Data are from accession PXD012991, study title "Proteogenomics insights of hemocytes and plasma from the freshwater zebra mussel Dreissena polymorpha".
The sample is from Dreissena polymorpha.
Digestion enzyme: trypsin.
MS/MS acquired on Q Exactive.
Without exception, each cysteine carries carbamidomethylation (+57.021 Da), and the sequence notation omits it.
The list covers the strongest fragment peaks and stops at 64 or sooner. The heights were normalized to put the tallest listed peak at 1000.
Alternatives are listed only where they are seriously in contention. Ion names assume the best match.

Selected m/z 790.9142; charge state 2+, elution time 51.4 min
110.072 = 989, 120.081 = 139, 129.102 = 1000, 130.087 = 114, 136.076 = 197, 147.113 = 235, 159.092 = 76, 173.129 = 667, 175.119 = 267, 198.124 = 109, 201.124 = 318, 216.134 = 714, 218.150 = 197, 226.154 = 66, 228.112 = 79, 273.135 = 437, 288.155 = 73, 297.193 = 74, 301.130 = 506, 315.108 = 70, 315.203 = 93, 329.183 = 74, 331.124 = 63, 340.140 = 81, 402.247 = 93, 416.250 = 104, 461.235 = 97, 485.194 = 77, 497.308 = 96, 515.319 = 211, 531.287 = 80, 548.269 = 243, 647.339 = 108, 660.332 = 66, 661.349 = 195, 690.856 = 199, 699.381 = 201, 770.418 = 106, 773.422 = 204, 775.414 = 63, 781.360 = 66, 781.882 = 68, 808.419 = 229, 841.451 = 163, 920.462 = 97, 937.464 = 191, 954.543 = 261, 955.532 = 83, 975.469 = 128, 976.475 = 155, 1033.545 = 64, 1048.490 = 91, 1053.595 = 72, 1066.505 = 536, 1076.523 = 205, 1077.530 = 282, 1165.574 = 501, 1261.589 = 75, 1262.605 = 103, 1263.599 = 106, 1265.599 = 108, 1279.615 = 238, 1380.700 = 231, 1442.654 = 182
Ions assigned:
147.113 y1 +K
218.150 y2 +A
461.235 y4 +NE
548.269 y5 +S
661.349 y6 +L
808.419 y7 +F
937.464 y8 +E
1066.505 y9 +E
1165.574 y10 +V
647.339 y11++ +K
1380.700 y12 +S
690.856 y12++
201.124 b2 +TV
288.155 b3 +S
416.250 b4 +K
515.319 b5 +V
129.102 y1-H2O
130.087 y1-NH3
329.183 y3-H2O
1048.490 y9-H2O
497.308 b5-H2O
173.129 a2
297.193 int VSK-H2O
315.203 int VSK
331.124 int SNE
120.081 imm F
Call: TVSKVEEFLSNEAK
Estimated confidence: 99%
Modifications: none
Molecular formula: C69H113N17O25
Calculated mass: 1579.8094 Da
Error: +2.8 ppm
Explained intensity: 47%
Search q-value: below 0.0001
Protein: 6-phosphogluconate dehydrogenase, decarboxylating (DPMN_119591, A0A9D4GMA0)
Location: 37-50
Organism: Dreissena polymorpha
Observed mass: 1579.814 Da